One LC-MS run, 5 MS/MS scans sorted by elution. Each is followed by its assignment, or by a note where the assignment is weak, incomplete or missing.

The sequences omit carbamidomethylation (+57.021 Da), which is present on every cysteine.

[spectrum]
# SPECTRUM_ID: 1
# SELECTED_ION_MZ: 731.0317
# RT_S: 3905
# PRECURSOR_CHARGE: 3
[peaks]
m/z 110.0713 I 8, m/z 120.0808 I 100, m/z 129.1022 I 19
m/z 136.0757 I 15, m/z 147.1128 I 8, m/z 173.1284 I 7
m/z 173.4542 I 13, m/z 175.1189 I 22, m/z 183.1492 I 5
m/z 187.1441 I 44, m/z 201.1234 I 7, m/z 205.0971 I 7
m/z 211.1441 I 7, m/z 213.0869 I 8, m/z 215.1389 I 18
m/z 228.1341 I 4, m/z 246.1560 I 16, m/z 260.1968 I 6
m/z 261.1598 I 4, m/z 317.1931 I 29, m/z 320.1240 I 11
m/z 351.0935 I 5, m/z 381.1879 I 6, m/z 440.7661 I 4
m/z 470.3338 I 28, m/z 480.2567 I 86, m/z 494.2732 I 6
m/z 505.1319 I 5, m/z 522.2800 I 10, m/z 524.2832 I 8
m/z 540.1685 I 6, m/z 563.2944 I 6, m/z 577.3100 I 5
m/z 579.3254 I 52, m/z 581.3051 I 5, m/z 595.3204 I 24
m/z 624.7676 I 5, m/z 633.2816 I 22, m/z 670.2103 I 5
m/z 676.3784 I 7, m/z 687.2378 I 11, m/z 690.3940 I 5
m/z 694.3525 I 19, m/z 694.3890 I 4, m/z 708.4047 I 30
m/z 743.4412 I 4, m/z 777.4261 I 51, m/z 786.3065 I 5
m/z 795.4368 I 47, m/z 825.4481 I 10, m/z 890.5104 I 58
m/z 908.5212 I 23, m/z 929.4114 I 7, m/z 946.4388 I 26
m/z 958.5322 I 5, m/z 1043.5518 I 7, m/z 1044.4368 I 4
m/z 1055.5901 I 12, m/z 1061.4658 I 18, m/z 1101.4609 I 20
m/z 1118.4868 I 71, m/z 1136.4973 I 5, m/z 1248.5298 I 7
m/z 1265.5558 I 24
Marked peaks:
147.11  y1 +K
743.44  y7
958.53  y10 +GSA
694.39  y15(2+)
129.10  y1-H2O
786.31  b7-NH3
Proposed sequence: SNDPEM(+15.99)IVAASTGSALNIAQGK selected as M+1
Confidence in the match: long shot, 25%
Alternative assignments: other [likely, 75%]

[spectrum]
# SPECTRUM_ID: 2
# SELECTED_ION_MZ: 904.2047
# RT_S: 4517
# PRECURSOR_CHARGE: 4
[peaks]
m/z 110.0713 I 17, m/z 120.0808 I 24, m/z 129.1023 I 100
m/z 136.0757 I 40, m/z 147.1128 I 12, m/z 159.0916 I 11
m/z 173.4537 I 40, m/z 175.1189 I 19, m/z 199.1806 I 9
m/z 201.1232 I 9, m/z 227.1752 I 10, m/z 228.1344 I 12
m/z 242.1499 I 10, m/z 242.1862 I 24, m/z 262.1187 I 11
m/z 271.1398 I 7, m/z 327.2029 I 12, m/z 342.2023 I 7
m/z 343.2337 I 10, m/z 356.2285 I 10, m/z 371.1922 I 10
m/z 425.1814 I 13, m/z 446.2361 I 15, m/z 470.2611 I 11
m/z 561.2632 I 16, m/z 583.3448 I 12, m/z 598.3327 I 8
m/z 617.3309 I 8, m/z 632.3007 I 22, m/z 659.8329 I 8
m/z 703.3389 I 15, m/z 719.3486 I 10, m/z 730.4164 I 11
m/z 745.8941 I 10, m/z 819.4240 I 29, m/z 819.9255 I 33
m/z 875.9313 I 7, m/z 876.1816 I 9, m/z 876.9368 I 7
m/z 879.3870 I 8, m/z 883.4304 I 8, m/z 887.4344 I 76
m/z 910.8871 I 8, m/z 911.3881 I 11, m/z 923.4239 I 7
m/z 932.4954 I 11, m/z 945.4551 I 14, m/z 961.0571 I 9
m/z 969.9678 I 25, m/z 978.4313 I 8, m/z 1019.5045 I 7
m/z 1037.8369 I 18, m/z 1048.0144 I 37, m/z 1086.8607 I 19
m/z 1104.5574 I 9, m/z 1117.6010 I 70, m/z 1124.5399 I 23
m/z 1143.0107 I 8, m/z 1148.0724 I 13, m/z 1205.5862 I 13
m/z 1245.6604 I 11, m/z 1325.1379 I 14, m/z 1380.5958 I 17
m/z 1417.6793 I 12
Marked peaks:
175.12  y1 +R
1117.60  y9
1245.66  y10 +Q
819.42  y14(2+)
876.94  y15(2+) +D
969.97  y17(2+) +GE
1019.50  y18(2+) +V
1048.01  y19(2+) +G
1104.56  y20(2+) +I
1148.07  y21(2+) +S
1205.59  y22(2+) +D
883.43  y24(3+) +TH
1417.68  y25(2+) +W
945.46  y25(3+)
1124.54  y29(3+)
242.19  b2 +LK
356.23  b3 +N
659.83  b10(2+)
201.12  int(SI)
242.15  int(QL)
262.12  int(NF)
327.20  int(IGVG)
371.19  int(IEQ)
425.18  int(NFY)
110.07  immonium H
120.08  immonium F
136.08  immonium Y
159.09  immonium W
819.93  y14(2+) 13C
Proposed sequence: LKNFYIWTHDSIGVGEDGPTHQPIEQLSQFR selected as M+1
Confidence in the match: near certain, 99%
Alternative assignments: -
Mods: none; Residues whose order the peaks leave open: L1-K2, F4-I6, T8-H9, G15-E16, G18-H21, P23-F30

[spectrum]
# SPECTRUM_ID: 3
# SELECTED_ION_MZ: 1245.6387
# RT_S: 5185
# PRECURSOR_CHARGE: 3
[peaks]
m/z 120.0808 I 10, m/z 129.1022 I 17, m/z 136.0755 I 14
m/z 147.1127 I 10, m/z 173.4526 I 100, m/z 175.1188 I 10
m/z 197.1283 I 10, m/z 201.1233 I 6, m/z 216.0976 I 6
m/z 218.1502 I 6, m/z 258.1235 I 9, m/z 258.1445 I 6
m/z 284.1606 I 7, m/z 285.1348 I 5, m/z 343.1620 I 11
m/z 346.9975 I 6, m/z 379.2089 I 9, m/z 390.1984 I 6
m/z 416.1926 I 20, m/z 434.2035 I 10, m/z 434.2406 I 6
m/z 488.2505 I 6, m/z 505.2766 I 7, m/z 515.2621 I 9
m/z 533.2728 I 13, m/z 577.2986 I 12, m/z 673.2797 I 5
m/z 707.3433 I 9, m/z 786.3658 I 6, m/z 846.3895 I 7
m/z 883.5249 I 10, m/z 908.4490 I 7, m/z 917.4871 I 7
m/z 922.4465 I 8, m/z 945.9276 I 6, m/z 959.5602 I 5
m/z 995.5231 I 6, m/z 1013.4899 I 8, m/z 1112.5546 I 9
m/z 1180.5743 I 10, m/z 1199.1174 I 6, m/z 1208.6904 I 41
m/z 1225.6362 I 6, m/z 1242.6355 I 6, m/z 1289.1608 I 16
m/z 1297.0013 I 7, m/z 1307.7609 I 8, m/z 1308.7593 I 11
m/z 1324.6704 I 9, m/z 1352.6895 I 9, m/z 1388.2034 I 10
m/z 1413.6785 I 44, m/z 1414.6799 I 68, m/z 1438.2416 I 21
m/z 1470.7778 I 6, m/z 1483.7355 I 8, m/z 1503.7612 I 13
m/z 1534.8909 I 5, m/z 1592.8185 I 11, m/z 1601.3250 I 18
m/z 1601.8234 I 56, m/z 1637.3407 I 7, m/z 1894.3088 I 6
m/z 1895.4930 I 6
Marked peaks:
147.11  y1 +K
390.20  y4 +GGE
1352.69  y27(2+)
1388.20  y28(2+) +A
1601.33  y32(2+)
533.27  b6
129.10  y1-H2O
258.14  y2-H2O
1592.82  y32-NH3(2+)
515.26  b6-H2O
505.28  a6
120.08  immonium F
1601.82  y32(2+) 13C
Proposed sequence: FGVSAAPVMVAGAGAAVAAEAVEEKTEFDVILKDGGEK selected as M+1
Confidence in the match: toss-up, 60%
Alternative assignments: other [toss-up, 40%]

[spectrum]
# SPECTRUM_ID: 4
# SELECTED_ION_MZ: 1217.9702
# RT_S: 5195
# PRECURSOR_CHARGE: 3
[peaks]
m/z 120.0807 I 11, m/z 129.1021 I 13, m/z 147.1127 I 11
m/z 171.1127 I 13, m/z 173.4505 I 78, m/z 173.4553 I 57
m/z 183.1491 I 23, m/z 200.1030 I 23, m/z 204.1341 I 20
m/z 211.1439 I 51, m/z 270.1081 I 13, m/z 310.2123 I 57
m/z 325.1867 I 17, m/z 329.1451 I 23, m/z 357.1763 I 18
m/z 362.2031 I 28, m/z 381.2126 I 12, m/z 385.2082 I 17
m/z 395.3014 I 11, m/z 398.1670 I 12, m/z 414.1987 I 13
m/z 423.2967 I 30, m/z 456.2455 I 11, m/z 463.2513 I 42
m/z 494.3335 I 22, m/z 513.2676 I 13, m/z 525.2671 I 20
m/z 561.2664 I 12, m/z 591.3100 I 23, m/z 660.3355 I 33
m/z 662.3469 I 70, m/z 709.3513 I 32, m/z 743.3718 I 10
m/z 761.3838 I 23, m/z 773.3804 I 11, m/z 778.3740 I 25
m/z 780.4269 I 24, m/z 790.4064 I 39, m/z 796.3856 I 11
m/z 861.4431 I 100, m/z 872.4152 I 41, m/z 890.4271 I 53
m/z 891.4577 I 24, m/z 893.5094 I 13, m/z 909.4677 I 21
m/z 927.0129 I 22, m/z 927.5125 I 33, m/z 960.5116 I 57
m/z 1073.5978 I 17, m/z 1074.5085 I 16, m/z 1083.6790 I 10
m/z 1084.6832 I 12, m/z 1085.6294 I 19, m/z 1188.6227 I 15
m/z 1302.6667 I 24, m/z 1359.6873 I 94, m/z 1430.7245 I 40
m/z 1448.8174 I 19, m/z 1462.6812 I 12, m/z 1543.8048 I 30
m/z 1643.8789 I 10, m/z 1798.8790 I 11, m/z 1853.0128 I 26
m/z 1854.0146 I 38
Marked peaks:
147.11  y1 +K
204.13  y2 +G
362.20  y4 +GT
463.25  y5 +T
591.31  y6 +Q
662.35  y7 +A
790.41  y8 +Q
861.44  y9 +A
960.51  y10 +V
1073.60  y11 +I
1188.62  y12 +D
1302.67  y13 +N
1359.69  y14 +G
1430.72  y15 +A
1543.80  y16 +L
1853.01  y19 +PLV
927.01  y19(2+)
171.11  b2 +AV
385.21  b4 +VD
456.25  b5 +A
513.27  b6 +G
660.34  b7 +F
761.38  b8 +T
890.43  b9 +E
1074.51  b11 +PS
1798.88  b18
129.10  y1-H2O
773.38  y8-NH3
743.37  b8-H2O
872.42  b9-H2O
183.15  int(IP-CO)
200.10  int(QA)
211.14  int(IP)
310.21  int(PLV)
325.19  int(PVQ)
329.15  int(QAE)
381.21  int(PSPV)
423.30  int(IPLV)
494.33  int(PLVLA)
525.27  int(PVQAE)
120.08  immonium F
927.51  y19(2+) 13C
1854.01  y19 13C
Proposed sequence: AVVDAGFTEPSPVQAESIPLVLAGNDIVAQAQTGTGK selected as M+1
Confidence in the match: near certain, 99%
Alternative assignments: -
Mods: none; Residues whose order the peaks leave open: A1-V2, V3-D4, P10-S11, P12-I18, P19-V21, G34-T35

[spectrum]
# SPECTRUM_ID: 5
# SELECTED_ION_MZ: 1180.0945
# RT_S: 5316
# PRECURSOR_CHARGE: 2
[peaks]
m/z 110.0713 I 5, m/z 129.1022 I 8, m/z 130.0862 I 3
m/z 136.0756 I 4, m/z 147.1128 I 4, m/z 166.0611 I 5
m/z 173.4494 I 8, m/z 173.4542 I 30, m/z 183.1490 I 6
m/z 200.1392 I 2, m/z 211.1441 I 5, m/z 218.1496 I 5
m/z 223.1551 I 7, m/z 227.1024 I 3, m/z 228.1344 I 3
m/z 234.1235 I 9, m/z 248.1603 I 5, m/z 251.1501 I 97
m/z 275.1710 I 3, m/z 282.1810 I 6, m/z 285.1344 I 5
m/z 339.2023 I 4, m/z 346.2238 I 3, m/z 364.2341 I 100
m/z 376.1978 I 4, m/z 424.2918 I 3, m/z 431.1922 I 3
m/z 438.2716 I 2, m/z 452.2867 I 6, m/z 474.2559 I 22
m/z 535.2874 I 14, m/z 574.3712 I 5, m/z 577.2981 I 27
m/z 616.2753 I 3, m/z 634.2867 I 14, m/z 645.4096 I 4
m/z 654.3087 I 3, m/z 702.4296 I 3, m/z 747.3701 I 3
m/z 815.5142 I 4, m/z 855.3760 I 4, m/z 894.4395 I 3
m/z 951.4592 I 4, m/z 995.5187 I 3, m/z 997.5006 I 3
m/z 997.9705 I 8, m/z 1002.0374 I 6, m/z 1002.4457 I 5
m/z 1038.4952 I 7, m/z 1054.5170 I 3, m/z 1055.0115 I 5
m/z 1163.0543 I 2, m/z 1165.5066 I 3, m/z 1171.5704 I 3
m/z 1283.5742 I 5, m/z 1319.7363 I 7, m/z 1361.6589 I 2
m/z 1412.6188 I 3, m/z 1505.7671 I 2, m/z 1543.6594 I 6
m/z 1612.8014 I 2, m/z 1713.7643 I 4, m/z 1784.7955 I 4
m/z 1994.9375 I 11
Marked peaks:
147.11  y1 +K
248.16  y2 +T
474.26  y4 +PE
634.29  y5 +C
747.37  y6 +I
894.44  y7 +F
951.46  y8 +G
1038.50  y9 +S
1283.57  y11 +NM
1412.62  y12 +E
1543.66  y13 +M
1713.76  y15 +GI
1784.80  y16 +A
1994.94  y18 +PI
997.97  y18(2+)
1054.52  y19(2+) +I
251.15  b2 +LH
364.23  b3 +I
574.37  b5 +PI
645.41  b6 +A
702.43  b7 +G
815.51  b8 +I
129.10  y1-H2O
130.09  y1-NH3
616.28  y5-H2O
346.22  b3-H2O
223.16  a2
183.15  int(IP-CO)
211.14  int(IP)
227.10  int(PE)
282.18  int(PIA)
339.20  int(PIAG)
452.29  int(PIAGI)
110.07  immonium H
1055.01  y19(2+) 13C
Proposed sequence: LHIPIAGIMENMSGFICPETK selected as M+1
Confidence in the match: near certain, 99%
Alternative assignments: -
Mods: only the fixed ones; Residues whose order the peaks leave open: L1-H2, P4-I5, N11-M12, P18-E19

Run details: Species listed for the study: Sulfurospirillum multivorans and Sulfurospirillum cavolei NBRC 109482. Experimental condition: material: cells; extract: crude extract, short SDS gel cleanup. Digestion of the proteins employed trypsin. Acquired on Orbitrap Fusion with HCD.